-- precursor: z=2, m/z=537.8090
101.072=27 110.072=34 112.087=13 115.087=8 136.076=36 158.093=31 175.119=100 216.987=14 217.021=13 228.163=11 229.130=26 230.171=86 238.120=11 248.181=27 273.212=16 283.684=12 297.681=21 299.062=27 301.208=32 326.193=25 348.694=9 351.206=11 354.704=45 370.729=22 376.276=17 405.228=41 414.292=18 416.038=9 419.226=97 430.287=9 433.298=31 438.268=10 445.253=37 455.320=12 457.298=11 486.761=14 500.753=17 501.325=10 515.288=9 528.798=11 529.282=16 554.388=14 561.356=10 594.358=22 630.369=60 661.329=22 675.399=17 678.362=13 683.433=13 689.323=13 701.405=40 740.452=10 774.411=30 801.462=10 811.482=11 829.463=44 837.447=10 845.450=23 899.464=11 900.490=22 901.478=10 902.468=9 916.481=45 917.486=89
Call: [+229.1629]-ALSEAQAR
Chance of being right: 0.99
Close rivals: none
Chemical formula: C42[13C]4H80N13[15N]O15
Calculated monoisotopic mass: 1073.6032 Da
Mass error: +0.2 ppm
Matched intensity: 38%
Backbone bonds with an ion: 7 of 7
Protein's organism: Rattus norvegicus
Observed mass: 1073.603 Da
Ions assigned: immonium Q (101.07) | immonium R-NH3 (112.09) | y1-NH3+ (158.09) | y1+ (175.12) | y2-NH3+ (229.13) | intact tag (230.17) | a1+ (273.21) | b1+ (301.21) | b2+ (414.29) | y4+ (445.25) | b3+ (501.33) | b4+ (630.37) | y6+ (661.33) | b5+ (701.41) | y7+ (774.41) | b6+ (829.46)

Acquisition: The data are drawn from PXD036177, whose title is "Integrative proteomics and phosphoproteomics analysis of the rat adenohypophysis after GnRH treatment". The specimen is from Rattus norvegicus. Peptides were produced with trypsin as the protease. Measured on Q Exactive HF (HCD).